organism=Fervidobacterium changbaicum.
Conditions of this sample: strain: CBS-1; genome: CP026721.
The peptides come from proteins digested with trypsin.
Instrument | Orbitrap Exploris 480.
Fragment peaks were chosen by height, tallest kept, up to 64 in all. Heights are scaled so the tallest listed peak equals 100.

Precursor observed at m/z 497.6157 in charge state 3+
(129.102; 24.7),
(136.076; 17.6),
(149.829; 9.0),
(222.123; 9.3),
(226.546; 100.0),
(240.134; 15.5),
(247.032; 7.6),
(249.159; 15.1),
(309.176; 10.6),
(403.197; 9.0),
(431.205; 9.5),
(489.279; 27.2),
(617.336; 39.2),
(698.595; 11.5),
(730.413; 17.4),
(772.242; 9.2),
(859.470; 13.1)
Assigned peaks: 489.279: y4 | 617.336: y5 +Q | 309.176: y5 2+ | 730.413: y6 +I | 859.470: y7 +E | 129.102: y1-H2O | 240.134: b2-NH3 | 403.197: b3-NH3 | 136.076: immonium Y
Assignment: QKYIVEIQGERK
Probability: 0.90
Close rivals: none in contention
Mods: none
Elemental formula: C66H111N19O20
Calculated mass: 1489.8253 Da
Explained intensity: 50%
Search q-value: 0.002